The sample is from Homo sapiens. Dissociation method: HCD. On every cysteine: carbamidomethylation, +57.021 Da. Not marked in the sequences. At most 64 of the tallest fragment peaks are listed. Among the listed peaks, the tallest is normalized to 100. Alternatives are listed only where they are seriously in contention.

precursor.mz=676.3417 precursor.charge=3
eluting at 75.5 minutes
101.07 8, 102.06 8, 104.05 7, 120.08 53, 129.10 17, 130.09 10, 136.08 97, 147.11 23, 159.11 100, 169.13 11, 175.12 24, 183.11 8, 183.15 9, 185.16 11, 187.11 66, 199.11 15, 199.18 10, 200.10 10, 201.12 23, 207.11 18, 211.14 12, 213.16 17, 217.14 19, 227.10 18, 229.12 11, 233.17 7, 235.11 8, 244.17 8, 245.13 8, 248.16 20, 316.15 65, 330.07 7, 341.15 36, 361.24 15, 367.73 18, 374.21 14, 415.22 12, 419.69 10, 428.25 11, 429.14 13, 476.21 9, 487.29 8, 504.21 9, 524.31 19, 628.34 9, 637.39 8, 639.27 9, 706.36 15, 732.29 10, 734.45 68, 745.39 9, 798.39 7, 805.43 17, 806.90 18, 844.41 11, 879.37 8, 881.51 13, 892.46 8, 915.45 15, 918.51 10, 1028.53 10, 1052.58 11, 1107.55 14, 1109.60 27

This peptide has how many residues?
18 amino acid residues.

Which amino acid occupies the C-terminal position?
The residue is lysine (K).

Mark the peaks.
y1 +K	147.11
y2 +T	248.16
y3 +L	361.24
y4 +Y	524.31
y5 +L	637.39
y6 +P	734.45
y6 2+	367.73
y7 +F	881.51
y9 +GN	1052.58
y10 +G	1109.60
y14 2+	806.90
b2 +SV	187.11
b3 +E	316.15
b4 +V	415.22
y1-H2O	129.10
y1-NH3	130.09
y14-NH3 2+	798.39
a2	159.11
int(PL-CO)	183.15
int(PE-CO)	199.11
int(VE-CO)	201.12
int(PL)	211.14
int(PE)	227.10
int(VE)	229.12
int(FP)	245.13
int(PEN)	341.15
int(PLY)	374.21
int(PLYL)	487.29
int(PENY)	504.21
imm. E	102.06
imm. F	120.08
imm. Y	136.08

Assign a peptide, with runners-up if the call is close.
SVEVPENYGGNFPLYLTK, probability 99%

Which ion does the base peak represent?
At m/z 159.11: a2, corresponding to the first 2 residues (SV), charge 1+, minus CO.

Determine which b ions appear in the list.
b2, b3 and b4.

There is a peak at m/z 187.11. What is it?
At m/z 187.11: b2, corresponding to the first 2 residues (SV), charge 1+.